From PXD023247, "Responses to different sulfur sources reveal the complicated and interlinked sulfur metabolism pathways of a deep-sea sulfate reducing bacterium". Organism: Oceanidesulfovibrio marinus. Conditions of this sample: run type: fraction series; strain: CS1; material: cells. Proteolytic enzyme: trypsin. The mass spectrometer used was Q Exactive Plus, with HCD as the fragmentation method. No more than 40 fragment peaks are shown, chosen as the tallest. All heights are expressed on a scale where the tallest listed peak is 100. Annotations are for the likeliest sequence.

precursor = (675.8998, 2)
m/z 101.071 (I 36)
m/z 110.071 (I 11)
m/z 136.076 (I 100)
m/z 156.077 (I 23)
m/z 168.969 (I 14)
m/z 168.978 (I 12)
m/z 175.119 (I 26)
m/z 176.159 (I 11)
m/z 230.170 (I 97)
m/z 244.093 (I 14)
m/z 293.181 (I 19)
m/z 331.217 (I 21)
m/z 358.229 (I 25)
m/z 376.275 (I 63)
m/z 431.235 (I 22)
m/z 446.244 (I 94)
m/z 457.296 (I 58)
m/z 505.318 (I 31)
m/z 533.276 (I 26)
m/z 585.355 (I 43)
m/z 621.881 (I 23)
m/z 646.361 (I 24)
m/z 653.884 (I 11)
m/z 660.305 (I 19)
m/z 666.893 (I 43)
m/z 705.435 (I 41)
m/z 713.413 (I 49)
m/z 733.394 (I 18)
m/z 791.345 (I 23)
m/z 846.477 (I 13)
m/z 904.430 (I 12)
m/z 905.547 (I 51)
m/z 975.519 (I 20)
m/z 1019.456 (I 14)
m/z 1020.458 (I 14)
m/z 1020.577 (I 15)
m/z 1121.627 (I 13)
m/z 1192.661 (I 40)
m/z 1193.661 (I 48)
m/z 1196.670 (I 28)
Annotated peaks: 230.170 is cleaved tag, 446.244 is b2, 376.275 is y1, 905.547 is y6, 666.893 is prec-H2O^2, 705.435 is y4, 505.318 is y2, 533.276 is b3, 646.361 is b4, 331.217 is b1, 975.519 is b7, 733.394 is b5, 1020.577 is y7, 846.477 is b6
Peptide call: (tmt)-TDSISIEK(tmt)
Confidence: 99%
Modifications: a TMT 6/10/11-plex tag on the N-terminus and a TMT 6/10/11-plex tag on K8
Chemical formula: C53[13C]8H105N11[15N]2O20
Intensity explained: 44%
Cleavages seen: 7 of 7
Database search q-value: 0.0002
Protein match: DNA gyrase subunit A (gyrA, A0A6P1ZJT4)
Residues: 22-29
Protein's organism: Oceanidesulfovibrio marinus
Order not fixed by the main ion series: none